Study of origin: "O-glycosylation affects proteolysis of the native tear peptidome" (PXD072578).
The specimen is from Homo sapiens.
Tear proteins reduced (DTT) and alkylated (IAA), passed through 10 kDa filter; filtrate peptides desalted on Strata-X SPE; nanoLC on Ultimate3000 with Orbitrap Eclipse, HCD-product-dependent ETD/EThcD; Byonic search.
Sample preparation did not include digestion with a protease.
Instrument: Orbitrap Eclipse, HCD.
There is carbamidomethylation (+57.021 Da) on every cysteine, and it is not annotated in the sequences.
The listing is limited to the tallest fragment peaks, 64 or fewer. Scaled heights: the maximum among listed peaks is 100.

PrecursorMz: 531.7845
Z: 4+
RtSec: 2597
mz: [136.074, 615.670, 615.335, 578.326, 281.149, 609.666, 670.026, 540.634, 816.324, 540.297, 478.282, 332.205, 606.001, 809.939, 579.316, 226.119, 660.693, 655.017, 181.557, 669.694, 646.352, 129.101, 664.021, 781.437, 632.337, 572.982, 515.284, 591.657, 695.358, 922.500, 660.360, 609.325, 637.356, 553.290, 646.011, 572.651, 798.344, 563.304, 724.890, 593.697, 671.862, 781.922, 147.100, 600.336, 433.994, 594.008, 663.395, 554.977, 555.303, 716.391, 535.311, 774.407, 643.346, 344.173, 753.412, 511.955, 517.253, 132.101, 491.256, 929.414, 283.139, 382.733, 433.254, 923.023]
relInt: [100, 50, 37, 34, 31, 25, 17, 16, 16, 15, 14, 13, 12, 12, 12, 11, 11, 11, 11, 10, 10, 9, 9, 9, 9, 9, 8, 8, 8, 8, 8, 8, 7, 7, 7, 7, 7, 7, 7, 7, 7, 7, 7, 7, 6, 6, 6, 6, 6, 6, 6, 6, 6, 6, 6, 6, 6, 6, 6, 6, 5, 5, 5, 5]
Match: ARLHGKTTYEKYLGPQYV
ID confidence: 99%
PTMs: none
Calculated monoisotopic mass: 2123.1164 Da
Protein match: Lactotransferrin (LTF, P02788)
Location: 670-687
Taxon: Homo sapiens
Fragment ions: immonium Y 136.074; y2 281.149; internal GPQ 283.139; b6++ 332.205; b7++ 382.733; b8++ 433.254; b4 478.282; b5 535.311; b14+++ 540.297; b14+++ M+1 540.634; b15+++ 572.651; b15+++ M+1 572.982; b10++ 579.316; b16+++ 615.335; b16+++ M+1 615.670; b11++ 643.346; b6 663.395; b17+++ 669.694; b17+++ M+1 670.026; b12++ 724.890; b13++ 781.437; b14++ 809.939; b16++ 922.500